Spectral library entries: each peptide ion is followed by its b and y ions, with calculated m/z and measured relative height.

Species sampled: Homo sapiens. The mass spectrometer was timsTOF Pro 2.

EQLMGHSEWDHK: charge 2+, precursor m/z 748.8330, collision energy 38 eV
• 258.108 — 75 [b2];
• 284.172 — 73 [y2];
• 371.193 — 100 [b3];
• 502.233 — 57 [b4];
• 585.278 — 68 [y4];
• 696.313 — 52 [b6];
• 783.345 — 37 [b7];
• 801.353 — 78 [y6];
• 938.411 — 40 [y7];
• 995.433 — 58 [y8];
• 1126.474 — 49 [y9];
• 1213.494 — 25 [b10];
• 1239.557 — 50 [y10]

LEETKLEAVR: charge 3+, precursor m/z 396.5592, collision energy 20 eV
• 243.134 — 55 [b2];
• 294.179 — 51 [y5²⁺];
• 301.163 — 35 [b5²⁺];
• 345.224 — 66 [y3];
• 372.177 — 13 [b3];
• 473.224 — 49 [b4];
• 474.267 — 100 [y4];
• 587.351 — 53 [y5];
• 601.319 — 69 [b5];
• 714.403 — 66 [b6];
• 843.446 — 50 [b7]

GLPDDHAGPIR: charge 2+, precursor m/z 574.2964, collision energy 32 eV
• 442.277 — 100 [y4];
• 498.219 — 76 [b5];
• 513.314 — 65 [y5];
• 650.373 — 34 [y6];
• 765.400 — 78 [y7];
• 880.427 — 96 [y8];
• 977.480 — 72 [y9]